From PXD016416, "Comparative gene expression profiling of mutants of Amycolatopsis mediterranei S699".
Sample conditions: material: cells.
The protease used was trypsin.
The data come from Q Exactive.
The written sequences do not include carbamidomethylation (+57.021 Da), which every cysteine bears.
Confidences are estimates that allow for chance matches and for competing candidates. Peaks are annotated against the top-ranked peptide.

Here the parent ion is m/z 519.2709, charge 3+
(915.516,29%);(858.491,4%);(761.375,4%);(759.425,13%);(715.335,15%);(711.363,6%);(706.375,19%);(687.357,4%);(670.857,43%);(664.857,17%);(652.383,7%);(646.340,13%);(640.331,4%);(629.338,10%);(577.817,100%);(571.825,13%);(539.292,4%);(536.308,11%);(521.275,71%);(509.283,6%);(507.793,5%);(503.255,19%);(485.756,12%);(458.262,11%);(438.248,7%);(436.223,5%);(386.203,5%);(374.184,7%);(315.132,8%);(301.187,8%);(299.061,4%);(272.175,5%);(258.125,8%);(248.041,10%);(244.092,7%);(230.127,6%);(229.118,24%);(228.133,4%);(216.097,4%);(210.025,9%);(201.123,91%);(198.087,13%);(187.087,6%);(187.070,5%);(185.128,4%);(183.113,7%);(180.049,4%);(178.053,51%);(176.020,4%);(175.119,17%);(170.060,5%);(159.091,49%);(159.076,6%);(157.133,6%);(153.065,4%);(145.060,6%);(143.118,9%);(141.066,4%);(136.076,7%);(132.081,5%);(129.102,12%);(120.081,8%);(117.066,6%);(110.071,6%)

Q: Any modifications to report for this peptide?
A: No, none.

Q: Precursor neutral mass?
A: It comes to 1554.791 Da, via (m/z − 1.00728) × 3.

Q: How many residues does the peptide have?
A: 14 amino acid residues.

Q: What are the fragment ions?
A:
- 577.817: y10++
- 521.275: y9++
- 159.091: imm(W)
- 670.857: y11++
- 503.255: y4
- 706.375: y12++
- 175.119: y1
- 715.335: y6
- 198.087: b3-H2O
- 485.756: y8++
- 258.125: internal-AW
- 315.132: internal-DAQ
- 230.127: internal-AW-CO
- 145.060: b2
- 159.076: internal-SA
- 157.133: internal-LA-CO
- 117.066: a2
- 187.070: internal-DA
- 436.223: y7++
- 185.128: internal-LA
- 141.066: internal-SA-H2O
- 216.097: b3

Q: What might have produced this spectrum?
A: GSAWLAVRPDAQER (confidence 99%)
Likely co-fragmented peptide: DLADAGVGVLHAHGPK, charge 3, m/z 519.61; its peaks: b2 229.118, y3 301.187, y4 438.248, y5 509.283, y6 646.340, y7 759.425, y8 858.491, y9 915.516